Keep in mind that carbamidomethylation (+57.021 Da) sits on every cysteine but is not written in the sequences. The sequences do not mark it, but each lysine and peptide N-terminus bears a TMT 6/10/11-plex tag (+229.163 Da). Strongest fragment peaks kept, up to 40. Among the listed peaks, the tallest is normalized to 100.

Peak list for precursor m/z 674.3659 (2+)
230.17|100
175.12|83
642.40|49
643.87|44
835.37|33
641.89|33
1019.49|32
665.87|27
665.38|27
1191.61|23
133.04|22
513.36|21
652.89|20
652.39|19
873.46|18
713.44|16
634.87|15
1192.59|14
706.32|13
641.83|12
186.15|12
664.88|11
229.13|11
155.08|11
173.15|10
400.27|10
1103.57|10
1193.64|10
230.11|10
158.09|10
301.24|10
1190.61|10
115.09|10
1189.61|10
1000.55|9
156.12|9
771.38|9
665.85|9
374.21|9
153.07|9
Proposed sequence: VALEACTQAR (confident, 99%)
Modified residues: only the fixed ones; Chemical formula: C53[13C]4H99N16[15N]O18S; Calculated mass: 1346.7179 Da; Share of listed intensity explained: 54%; Bonds covered: 8 of 9
Peak identities:
230.17|100 [whole tag]
175.12|83 [y1]
642.40|49 [b4]
643.87|44 [unassigned]
835.37|33 [y7]
641.89|33 [unassigned]
1019.49|32 [y9]
665.87|27 [unassigned]
665.38|27 [unassigned]
1191.61|23 [unassigned]
133.04|22 [immonium C(cam)]
513.36|21 [b3]
652.89|20 [unassigned]
652.39|19 [unassigned]
873.46|18 [b6]
713.44|16 [b5]
634.87|15 [unassigned]
1192.59|14 [unassigned]
706.32|13 [y6]
641.83|12 [unassigned]
186.15|12 [unassigned]
664.88|11 [unassigned]
229.13|11 [y2-NH3]
155.08|11 [unassigned]
173.15|10 [unassigned]
400.27|10 [b2]
1103.57|10 [unassigned]
1193.64|10 [unassigned]
230.11|10 [unassigned]
158.09|10 [y1-NH3]
301.24|10 [a1]
1190.61|10 [unassigned]
115.09|10 [unassigned]
1189.61|10 [unassigned]
1000.55|9 [unassigned]
156.12|9 [unassigned]
771.38|9 [unassigned]
665.85|9 [parent-NH3++]
374.21|9 [y3]
153.07|9 [unassigned]

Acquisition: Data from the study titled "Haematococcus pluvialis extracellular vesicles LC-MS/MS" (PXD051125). Recorded for this sample: organism: Haematococcus pluvialis; material: extracellular vesicles from culture medium; treatment: high light (350 µmol/m2/s) and sodium acetate (45 mM) stress; extract: exosome protein extraction kit, tryptic peptides; method: TMT labelling, HPLC fractionation, LC-MS/MS. Proteins were cut into peptides with trypsin.